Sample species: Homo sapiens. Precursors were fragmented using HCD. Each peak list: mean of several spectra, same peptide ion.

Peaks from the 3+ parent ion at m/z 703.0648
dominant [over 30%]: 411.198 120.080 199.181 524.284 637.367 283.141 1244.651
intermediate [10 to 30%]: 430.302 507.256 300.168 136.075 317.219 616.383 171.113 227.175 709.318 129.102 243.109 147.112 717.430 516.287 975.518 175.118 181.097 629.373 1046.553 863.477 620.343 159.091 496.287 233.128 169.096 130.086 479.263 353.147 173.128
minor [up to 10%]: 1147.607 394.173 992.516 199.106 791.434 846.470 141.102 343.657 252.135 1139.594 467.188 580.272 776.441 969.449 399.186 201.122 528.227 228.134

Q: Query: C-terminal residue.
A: K (lysine).

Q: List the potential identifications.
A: {"LLPANQIIPTAEETWLGLK": "99%"}

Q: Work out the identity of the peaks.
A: y1-H2O (129.102); y1-NH3 (130.086); y1 (147.112); W immonium (159.091); a2 (199.181); b2 (227.175); int PAN (283.141); y3 (317.219); int PTAE (399.186); int PANQ (411.198); y4 (430.302); int PANQI (524.284); int PTAEE (528.227); y5 (616.383); b6-NH3 (620.343); b6 (637.367); y6 (717.430); y14-NH3^2 (791.434); y7 (846.470); y8 (975.518); y9 (1046.553); y10 (1147.607); y11 (1244.651)

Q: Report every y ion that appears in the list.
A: y1, y3, y4, y5, y6, y7, y8, y9, y10 and y11.

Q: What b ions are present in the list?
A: b2 and b6.